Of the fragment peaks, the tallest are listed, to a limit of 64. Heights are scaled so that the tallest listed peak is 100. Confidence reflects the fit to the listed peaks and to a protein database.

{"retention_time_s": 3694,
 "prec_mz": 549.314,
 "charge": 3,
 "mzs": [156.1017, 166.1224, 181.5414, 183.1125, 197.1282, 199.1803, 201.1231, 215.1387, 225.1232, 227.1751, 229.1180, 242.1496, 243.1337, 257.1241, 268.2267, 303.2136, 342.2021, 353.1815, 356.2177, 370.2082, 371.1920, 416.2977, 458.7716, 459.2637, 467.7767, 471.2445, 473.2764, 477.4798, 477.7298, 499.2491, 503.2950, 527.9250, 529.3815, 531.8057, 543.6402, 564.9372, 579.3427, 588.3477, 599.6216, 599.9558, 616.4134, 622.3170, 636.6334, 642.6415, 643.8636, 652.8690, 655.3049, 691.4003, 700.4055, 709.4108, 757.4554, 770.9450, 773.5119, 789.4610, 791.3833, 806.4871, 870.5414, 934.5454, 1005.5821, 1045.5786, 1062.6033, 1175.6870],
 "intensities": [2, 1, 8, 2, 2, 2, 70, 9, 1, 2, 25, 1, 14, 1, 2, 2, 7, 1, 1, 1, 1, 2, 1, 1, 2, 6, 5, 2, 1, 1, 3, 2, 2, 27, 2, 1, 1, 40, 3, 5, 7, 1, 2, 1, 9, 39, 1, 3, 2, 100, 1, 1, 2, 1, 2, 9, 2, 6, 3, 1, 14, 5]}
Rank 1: DILEIGAQW[Trp->Kynurenin]SILRK
Est. probability: 90%
Mods: oxidation to kynurenine on W9
Chemical formula: C74H124N20O22
Explained intensity: 90%
Taxon: Homo sapiens
Residues the ladder does not order: D1-I2, R13-K14
What each peak is: 199.18 = int. IL-CO | 201.12 = a_2 | 215.14 = int. LE-CO | 225.12 = int. LE-H2O | 227.18 = int. IL | 229.12 = b_2 | 242.15 = int. IGA | 243.13 = int. LE | 257.12 = int. GAQ | 303.21 = y_2 | 342.20 = b_3 | 356.22 = int. ILE | 370.21 = int. IGAQ | 371.19 = int. EIGA | 416.30 = y_3 | 458.77 = y_7-H2O²⁺ | 459.26 = y_7-NH3²⁺ | 467.78 = y_7²⁺ | 471.24 = b_4 | 473.28 = y_12³⁺ | 503.30 = y_8²⁺ | 529.38 = y_4 | 531.81 = y_9²⁺ | 543.64 = parent-NH3³⁺ | 579.34 = y_10-H2O²⁺ | 588.35 = y_10²⁺ | 616.41 = y_5 | 643.86 = y_11-H2O²⁺ | 652.87 = y_11²⁺ | 700.41 = y_12-H2O²⁺ | 709.41 = y_12²⁺ | 789.46 = y_6-NH3 | 806.49 = y_6 | 934.55 = y_7 | 1005.58 = y_8 | 1045.58 = y_9-NH3 | 1062.60 = y_9 | 1175.69 = y_10

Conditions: Sample: Homo sapiens. The sample: treatment: in situ SDA crosslinking with UV; fraction: SEC fraction 8. Digest: trypsin. Acquired on Orbitrap Eclipse.